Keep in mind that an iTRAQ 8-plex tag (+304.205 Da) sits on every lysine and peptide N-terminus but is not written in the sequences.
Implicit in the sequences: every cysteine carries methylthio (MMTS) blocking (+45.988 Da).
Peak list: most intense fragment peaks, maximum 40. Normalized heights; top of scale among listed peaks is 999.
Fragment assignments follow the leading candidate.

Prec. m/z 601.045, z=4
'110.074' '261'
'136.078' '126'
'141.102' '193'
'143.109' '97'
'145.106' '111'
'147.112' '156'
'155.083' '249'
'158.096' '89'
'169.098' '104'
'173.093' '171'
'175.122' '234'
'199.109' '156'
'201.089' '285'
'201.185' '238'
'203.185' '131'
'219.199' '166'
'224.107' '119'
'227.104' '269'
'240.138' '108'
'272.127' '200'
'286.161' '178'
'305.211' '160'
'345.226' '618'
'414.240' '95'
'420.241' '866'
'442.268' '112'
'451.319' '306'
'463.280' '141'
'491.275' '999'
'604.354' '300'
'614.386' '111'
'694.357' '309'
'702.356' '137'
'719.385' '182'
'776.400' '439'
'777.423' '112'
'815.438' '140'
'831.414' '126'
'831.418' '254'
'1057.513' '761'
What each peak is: 175.12 y1 | 345.23 y3 | 694.36 y6 | 831.41 y7 | 1057.51 y9 | 420.24 b1 | 491.28 b2 | 604.35 b3 | 719.39 b4 | 776.40 b5 | 158.10 y1-NH3 | 463.28 a2 | 141.10 int. PA-CO | 155.08 int. GP | 169.10 int. PA | 173.09 int. AE-CO | 199.11 int. EP-CO | 201.09 int. AE | 227.10 int. EP | 272.13 int. AAE | 110.07 imm(H) | 305.21 intact tag
Possible sequences:
  DALDGPAAEAEPEHSFDGLR, 99%
Molecular formula: C96[13C]7H157N28[15N]O37
Explained intensity: 73%
Backbone bonds with an ion: 10 of 19
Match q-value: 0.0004
Protein: Plectin (PLEC, Q15149)
Protein positions: 2768-2787
Measured neutral mass: 2400.151 Da
Residues the ladder does not order: P6-E11, P12-E13, S15-D17, G18-L19

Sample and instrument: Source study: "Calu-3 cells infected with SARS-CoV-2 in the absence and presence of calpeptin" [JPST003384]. This one is from Homo sapiens. Sample details: strain: Calu-3; material: cells. Digest: trypsin. Instrument = TripleTOF 5600.